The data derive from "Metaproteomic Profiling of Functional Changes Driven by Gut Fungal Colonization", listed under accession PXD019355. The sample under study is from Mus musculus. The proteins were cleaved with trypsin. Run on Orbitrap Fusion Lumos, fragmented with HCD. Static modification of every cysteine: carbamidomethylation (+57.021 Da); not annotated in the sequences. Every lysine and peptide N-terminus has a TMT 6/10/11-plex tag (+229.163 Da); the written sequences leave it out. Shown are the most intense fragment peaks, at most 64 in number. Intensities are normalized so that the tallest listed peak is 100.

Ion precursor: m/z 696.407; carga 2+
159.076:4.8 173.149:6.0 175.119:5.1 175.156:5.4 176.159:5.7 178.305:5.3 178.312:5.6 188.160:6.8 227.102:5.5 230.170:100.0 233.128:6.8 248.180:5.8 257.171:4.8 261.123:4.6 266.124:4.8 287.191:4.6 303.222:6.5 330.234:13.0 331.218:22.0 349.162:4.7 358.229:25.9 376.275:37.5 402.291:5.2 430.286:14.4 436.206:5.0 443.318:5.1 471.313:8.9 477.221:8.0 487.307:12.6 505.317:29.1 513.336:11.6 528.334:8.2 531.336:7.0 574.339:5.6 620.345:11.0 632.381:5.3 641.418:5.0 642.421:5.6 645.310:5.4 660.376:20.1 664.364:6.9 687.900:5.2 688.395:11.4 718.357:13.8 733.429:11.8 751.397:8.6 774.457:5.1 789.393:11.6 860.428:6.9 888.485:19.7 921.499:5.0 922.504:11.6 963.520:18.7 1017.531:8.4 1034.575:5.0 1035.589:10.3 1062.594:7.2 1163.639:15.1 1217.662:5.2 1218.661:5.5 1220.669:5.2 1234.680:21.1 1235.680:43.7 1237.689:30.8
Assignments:
y1 +K	376.275
y3 +CQ	664.364
y4 +S	751.397
y6 +GL	921.499
b1 +Q	358.229
b2 +L	471.313
b3 +G	528.334
b4 +L	641.418
b6 +SC	888.485
y2-NH3	487.307
a1	330.234
a2	443.318
precursor-NH3²⁺	687.900
whole tag	230.170
Ranking:
- QLGLSCQK	99%
Modifications: only the fixed ones; Backbone bonds with an ion: 7 of 7; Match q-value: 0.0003; Protein's organism: Mus musculus; Observed mass: 1390.799 Da; Order taken from the database: none